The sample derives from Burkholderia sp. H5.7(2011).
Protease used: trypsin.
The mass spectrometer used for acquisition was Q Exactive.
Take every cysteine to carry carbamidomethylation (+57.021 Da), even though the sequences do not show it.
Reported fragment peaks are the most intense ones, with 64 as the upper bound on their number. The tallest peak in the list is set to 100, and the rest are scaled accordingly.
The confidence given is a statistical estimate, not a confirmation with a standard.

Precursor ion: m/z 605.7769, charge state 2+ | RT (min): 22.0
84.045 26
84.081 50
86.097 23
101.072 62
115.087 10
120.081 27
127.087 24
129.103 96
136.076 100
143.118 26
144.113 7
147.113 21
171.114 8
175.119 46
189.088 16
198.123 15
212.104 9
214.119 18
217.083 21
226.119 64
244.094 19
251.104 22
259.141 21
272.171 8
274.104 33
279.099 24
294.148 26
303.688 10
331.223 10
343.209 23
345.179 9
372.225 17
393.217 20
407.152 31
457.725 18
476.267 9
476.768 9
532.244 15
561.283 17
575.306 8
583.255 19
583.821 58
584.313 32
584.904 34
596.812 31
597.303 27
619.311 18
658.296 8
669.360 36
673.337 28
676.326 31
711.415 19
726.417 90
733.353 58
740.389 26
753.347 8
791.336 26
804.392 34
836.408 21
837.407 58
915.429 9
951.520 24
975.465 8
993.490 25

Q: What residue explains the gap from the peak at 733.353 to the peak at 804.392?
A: The residue matching the gap of 71.039 is alanine (A), residue mass 71.037.

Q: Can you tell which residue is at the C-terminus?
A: K, lysine.

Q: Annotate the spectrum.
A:
  84.045 E-H2O immonium
  84.081 K-NH3 immonium
  101.072 Q immonium
  129.103 y1-H2O
  136.076 Y immonium
  147.113 y1
  212.104 internal GGP
  251.104 a2
  279.099 b2
  294.148 y2
  393.217 y3
  407.152 b3
  457.725 y9-H2O++
  619.311 y5
  669.360 y7-CH4SO
  676.326 y6
  733.353 y7
  740.389 y8-CH4SO
  804.392 y8
  915.429 y9-NH3

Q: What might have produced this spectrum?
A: YDQAGGPEVM(ox)K (high, 99%)